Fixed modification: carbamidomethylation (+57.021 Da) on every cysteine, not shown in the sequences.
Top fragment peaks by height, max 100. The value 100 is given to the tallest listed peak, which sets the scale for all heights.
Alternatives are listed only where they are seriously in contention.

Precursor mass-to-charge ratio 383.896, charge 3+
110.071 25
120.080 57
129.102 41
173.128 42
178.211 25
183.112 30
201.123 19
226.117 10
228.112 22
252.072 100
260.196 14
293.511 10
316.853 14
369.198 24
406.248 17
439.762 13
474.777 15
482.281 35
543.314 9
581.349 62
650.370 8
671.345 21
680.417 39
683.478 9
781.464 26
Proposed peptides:
1. VTAPTVVIHGR [99%]
Elemental formula: C51H88N16O14; Monoisotopic mass: 1148.6666 Da; Species: Mycolicibacterium smegmatis; Measured neutral mass: 1148.666 Da; Residues the ladder does not order: V1-T2, H9-R11
Fragment matches: y5 = 581.35 | a2 = 173.13 | y6 = 680.42 | y4 = 482.28 | b2-18 = 183.11 | y7 = 781.46 | imm(H) = 110.07 | y3 = 369.20 | b2 = 201.12 | y8^2 = 439.76 | y8^3 = 293.51

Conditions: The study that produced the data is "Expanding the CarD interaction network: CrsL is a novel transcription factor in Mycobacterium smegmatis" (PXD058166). The sample was prepared from Mycolicibacterium smegmatis. Sample details: material: cells; genotype: CarD-FLAG; treatment: anhydrotetracycline induction; dose: 1 ng/mL anhydrotetracycline; time: stationary phase (24 h); medium: Middlebrook 7H9 with 0.2% glycerol and 0.05% Tween 80; extract: anti-FLAG immunoprecipitation eluate. Digestion enzyme: trypsin. Data were collected with HCD fragmentation on Orbitrap Fusion Lumos.